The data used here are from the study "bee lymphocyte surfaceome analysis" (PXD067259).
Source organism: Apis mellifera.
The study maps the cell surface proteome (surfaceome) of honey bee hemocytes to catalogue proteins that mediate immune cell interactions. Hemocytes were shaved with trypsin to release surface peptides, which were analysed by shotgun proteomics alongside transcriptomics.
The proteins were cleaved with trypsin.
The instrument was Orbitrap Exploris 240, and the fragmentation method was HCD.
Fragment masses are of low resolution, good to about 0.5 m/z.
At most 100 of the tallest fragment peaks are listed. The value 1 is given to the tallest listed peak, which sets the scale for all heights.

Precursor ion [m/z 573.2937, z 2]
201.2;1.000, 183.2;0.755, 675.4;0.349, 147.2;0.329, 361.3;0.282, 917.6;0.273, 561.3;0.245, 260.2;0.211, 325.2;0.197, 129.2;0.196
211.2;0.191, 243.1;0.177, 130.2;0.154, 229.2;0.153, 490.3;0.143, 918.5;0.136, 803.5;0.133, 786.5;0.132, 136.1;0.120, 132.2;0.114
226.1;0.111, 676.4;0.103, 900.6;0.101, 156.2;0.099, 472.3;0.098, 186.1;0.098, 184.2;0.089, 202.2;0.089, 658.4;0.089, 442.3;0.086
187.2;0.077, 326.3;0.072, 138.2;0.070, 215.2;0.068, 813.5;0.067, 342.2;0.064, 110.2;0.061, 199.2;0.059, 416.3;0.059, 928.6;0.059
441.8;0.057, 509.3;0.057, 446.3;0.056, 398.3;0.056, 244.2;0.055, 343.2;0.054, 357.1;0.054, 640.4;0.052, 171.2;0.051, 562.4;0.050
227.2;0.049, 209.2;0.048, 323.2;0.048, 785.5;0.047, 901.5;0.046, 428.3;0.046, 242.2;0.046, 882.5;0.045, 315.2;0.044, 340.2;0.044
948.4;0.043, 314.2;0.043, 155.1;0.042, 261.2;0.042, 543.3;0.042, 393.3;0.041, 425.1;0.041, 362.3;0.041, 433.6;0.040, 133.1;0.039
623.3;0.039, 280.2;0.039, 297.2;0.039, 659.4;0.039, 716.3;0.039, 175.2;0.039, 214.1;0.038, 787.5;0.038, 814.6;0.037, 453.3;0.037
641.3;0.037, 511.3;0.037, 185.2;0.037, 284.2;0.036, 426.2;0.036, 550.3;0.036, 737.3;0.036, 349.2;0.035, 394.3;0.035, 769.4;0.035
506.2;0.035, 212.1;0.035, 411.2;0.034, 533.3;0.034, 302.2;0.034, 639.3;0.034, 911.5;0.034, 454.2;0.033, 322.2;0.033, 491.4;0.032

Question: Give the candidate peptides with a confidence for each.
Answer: EVNQNAETLK (confidence 0.99)

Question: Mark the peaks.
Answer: y1-H2O = 129.2; y1 = 147.2; a2 = 201.2; b2-H2O = 211.2; b2 = 229.2; y2-H2O = 242.2; y2 = 260.2; a3 = 315.2; b3-H2O = 325.2; y3 = 361.3; y3 isotope = 362.3; b4-H2O = 453.3; y4-H2O = 472.3; y4 = 490.3; y4 isotope = 491.4; y5-H2O = 543.3; y5 = 561.3; y5 isotope = 562.4; b6-NH3 = 639.3; y6-NH3 = 658.4; y6-NH3 isotope = 659.4; y6 = 675.4; y6 isotope = 676.4; y7-NH3 = 786.5; y7-NH3 isotope = 787.5; y7 = 803.5; y8-NH3 = 900.6; y8-NH3 isotope = 901.5; y8 = 917.6; y8 isotope = 918.5

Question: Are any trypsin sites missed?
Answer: Count: 0.

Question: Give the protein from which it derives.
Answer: V-type proton ATPase subunit a (LOC727630, A0A7M7SQF7), residues 110 to 119.

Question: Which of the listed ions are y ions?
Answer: y1, y2, y3, y4, y5, y6, y7 and y8.

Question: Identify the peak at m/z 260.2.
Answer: m/z 260.2 corresponds to y2, i.e. the last 2 residues (LK), charge 1+.